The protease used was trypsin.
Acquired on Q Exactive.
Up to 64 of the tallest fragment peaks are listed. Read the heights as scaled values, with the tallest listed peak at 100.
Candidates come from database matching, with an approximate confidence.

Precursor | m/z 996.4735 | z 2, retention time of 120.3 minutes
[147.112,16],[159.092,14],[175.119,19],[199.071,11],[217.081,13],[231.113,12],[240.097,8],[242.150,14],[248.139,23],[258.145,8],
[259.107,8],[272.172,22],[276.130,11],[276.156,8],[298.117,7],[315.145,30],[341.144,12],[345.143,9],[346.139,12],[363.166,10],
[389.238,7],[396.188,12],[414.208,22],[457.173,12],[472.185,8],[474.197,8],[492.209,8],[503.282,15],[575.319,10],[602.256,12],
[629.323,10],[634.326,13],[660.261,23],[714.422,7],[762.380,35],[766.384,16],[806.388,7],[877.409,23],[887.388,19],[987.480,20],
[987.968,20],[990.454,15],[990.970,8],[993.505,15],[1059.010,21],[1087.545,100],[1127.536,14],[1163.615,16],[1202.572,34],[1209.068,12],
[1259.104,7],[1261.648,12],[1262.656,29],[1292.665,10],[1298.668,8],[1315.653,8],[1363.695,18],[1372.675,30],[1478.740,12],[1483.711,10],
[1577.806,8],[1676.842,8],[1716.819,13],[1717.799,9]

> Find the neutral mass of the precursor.
Mass (neutral) 1990.932 Da, computed as (m/z − 1.00728) × 2.

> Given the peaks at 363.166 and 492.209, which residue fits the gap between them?
A difference of 129.043 is observed; it matches glutamate (E), residue mass 129.043.

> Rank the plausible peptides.
QFSEQGLDPIDGAMNIEK
Probability correct: 99%

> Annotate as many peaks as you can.
147.112 → y1
199.071 → internal SE-H2O
217.081 → internal SE
248.139 → a2
258.145 → y2-H2O
259.107 → b2-NH3
276.156 → y2
345.143 → internal SEQ
346.139 → b3-NH3
363.166 → b3
389.238 → y3
474.197 → b4-H2O
492.209 → b4
503.282 → y4
602.256 → b5-H2O
634.326 → y5
660.261 → b6-NH3
762.380 → y7
806.388 → y15-H2O^2
877.409 → y8
887.388 → b8-H2O
987.968 → precursor-NH3^2
1087.545 → y10
1202.572 → y11
1315.653 → y12
1372.675 → y13
1483.711 → y14-NH3
Another precursor seems to contribute: IQEEEAEGISSMLSLNNK/2 at m/z 996.48, with b2 242.150, y5 575.319, y9 993.505, y11 1163.615, y13 1363.695